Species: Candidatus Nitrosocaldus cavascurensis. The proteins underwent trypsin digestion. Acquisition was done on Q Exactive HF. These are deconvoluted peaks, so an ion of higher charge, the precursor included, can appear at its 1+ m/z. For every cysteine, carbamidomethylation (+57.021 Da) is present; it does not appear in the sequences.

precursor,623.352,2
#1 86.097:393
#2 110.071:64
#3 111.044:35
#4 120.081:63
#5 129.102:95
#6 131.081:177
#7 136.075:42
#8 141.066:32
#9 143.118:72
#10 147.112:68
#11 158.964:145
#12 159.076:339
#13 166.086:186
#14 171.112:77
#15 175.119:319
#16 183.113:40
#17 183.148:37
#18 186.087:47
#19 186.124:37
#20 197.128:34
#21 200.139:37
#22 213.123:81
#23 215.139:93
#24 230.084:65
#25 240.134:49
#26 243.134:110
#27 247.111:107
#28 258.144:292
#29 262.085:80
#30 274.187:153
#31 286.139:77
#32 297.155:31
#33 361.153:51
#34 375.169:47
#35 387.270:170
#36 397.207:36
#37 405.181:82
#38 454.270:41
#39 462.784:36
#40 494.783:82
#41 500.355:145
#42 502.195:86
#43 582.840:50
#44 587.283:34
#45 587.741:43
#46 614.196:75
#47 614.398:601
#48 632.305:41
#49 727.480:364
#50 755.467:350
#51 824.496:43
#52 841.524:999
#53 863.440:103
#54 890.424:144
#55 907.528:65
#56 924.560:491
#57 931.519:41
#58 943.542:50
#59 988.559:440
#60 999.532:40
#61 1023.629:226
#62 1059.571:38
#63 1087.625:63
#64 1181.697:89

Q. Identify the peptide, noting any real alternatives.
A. SAVM(+15.99)NLNLLVR
Assignment confidence: almost certain, 99%

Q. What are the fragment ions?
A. 86.097 immonium L/I | 131.081 a2 | 141.066 b2-H2O | 143.118 AV-CO internal | 159.076 b2 | 171.112 AV internal | 175.119 y1 | 240.134 b3-H2O | 247.111 VM(+15.99) internal | 258.144 b3 | 262.085 M(+15.99)N internal | 274.187 y2 | 361.153 VM(+15.99)N internal | 375.169 M(+15.99)NL internal | 387.270 y3 | 405.181 b4 | 462.784 y8-CH4SO^2 | 494.783 y8^2 | 500.355 y4 | 502.195 b5-NH3 | 614.398 y5 | 632.305 b6 | 727.480 y6 | 824.496 y7-NH3 | 841.524 y7 | 924.560 y8-CH4SO | 988.559 y8 | 1023.629 y9-CH4SO | 1087.625 y9

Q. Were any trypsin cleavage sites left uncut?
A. There are none.

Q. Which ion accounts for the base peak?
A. The ion y7 gives the peak at m/z 841.524; it corresponds to the last 7 residues (NLNLLVR), charge 1+.